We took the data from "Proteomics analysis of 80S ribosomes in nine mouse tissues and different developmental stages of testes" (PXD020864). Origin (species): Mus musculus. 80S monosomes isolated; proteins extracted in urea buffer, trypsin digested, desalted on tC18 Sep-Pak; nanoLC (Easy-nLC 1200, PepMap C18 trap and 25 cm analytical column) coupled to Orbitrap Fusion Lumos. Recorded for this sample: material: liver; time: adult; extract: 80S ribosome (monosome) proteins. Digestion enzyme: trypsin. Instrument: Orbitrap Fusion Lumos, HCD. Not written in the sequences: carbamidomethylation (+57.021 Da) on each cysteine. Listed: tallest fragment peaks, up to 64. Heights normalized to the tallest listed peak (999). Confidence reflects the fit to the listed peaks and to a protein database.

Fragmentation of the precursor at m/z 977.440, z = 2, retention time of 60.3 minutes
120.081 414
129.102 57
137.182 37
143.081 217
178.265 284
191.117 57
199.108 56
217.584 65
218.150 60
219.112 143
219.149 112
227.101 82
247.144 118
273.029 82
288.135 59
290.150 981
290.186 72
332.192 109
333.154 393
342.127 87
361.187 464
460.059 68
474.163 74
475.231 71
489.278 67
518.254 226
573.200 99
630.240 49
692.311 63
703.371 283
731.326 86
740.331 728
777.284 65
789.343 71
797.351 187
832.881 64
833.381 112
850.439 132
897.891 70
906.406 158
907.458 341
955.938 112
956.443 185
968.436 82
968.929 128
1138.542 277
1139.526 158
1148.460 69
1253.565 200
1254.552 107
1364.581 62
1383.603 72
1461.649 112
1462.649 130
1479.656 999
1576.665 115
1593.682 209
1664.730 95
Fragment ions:
218.15,y2
332.19,y3
518.25,y5
703.37,y7
850.44,y8
907.46,y9
1138.54,y11
1253.57,y12
1479.66,y14
740.33,y14++
1593.68,y15
797.35,y15++
1664.73,y16
832.88,y16++
906.41,y17++
143.08,b1
290.15,b2
361.19,b3
475.23,b4
129.10,y1-H2O
1364.58,y13-H2O
1461.65,y14-H2O
731.33,y14-H2O++
1576.67,y15-NH3
897.89,y17-NH3++
968.44,parent-H2O++
968.93,parent-NH3++
191.12,FA-CO internal
199.11,PE-CO internal
219.11,FA internal
227.10,PE internal
333.15,FAN internal
342.13,PED internal
573.20,PEDCA internal
120.08,imm F
833.38,y16++ isotope
1462.65,y14-H2O isotope
Top hit: (carb)-VFANPEDCAGFGKGENAK [90%]
Mods: carbamylation on the N-terminus | Molecular formula: C83H124N24O29S | Theoretical neutral mass: 1952.8687 Da | Intensity explained: 80% | Bond coverage: 12 of 17 | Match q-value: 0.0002 | Species: Mus musculus | Precursor neutral mass: 1952.865 Da | Residues whose order the peaks leave open: P5-E6, C8-A9, G12-K13, G14-E15, A17-K18